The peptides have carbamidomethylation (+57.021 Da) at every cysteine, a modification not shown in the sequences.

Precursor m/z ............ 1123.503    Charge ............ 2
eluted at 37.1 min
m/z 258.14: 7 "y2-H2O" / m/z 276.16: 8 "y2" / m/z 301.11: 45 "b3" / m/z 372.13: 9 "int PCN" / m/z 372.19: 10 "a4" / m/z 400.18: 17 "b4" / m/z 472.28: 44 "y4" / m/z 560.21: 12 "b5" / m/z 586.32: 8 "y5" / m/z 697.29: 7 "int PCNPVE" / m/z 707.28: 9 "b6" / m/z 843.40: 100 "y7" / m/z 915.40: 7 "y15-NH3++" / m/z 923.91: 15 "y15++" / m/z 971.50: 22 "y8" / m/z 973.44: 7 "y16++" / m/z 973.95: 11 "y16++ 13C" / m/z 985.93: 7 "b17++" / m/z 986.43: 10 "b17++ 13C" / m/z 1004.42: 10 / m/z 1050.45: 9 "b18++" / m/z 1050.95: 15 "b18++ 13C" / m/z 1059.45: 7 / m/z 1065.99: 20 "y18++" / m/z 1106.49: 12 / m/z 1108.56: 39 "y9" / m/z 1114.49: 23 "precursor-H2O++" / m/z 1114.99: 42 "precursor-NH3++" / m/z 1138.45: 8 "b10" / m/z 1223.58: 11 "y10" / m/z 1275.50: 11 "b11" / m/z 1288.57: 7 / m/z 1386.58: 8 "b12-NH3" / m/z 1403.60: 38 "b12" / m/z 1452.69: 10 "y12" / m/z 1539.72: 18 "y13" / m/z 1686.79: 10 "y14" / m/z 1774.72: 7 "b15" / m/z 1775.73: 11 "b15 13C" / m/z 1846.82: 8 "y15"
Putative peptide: N[Deamidated]GQVCFSTQDHKPCNPVEK
Confidence: 0.99
PTMs: deamidation on N1 | Elemental formula: C93H144N28O33S2 | Calculated mass: 2244.9892 Da | Bond coverage: 14 of 18 | From protein: Protein phosphatase 1B (Ppm1b, P36993) | Location: 159-177

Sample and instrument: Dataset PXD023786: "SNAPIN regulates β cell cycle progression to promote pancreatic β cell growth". Source species: Mus musculus. Proteolysis: trypsin. Fragmentation: HCD; instrument: Orbitrap Fusion Lumos.